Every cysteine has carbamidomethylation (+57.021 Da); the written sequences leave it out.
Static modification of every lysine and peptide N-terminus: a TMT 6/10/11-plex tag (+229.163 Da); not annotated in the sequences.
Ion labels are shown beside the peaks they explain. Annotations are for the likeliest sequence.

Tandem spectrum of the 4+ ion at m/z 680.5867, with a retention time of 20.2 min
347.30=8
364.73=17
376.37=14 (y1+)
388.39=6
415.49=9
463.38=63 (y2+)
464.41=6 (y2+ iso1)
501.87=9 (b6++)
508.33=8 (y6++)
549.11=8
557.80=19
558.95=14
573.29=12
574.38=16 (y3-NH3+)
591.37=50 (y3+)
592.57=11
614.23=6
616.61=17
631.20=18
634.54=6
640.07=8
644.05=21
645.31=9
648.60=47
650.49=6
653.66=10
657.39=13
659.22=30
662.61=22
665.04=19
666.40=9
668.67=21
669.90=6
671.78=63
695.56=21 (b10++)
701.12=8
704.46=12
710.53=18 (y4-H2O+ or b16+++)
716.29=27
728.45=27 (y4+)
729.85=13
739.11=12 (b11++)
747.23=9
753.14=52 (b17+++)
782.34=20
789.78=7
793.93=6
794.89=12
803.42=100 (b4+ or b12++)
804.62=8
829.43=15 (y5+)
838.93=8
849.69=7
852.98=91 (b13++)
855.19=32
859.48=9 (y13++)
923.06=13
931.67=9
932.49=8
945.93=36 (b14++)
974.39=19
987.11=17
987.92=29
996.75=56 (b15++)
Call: RCQEAQNGSESEVWTHQSK - very high, 99%
Modified residues: only the fixed ones; Precursor error: -0.3 ppm; Bonds covered: 9 of 18; Source protein: Protein SGT1 homolog (SUGT1, Q9Y2Z0); Residues: 153-171

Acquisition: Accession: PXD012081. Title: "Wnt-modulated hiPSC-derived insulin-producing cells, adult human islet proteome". Sample source (organism): Homo sapiens. Sample details: run type: fraction series; material: hiPSC-derived pancreatic endocrine cells and adult pancreatic islets (mixed in TMT pool); extract: basic pH reversed-phase peptide fraction. Cleaved with trypsin. The peptide ions were fragmented by CID; the mass spectrometer was Orbitrap Fusion. The fragment scans are low resolution (about ±0.5 m/z).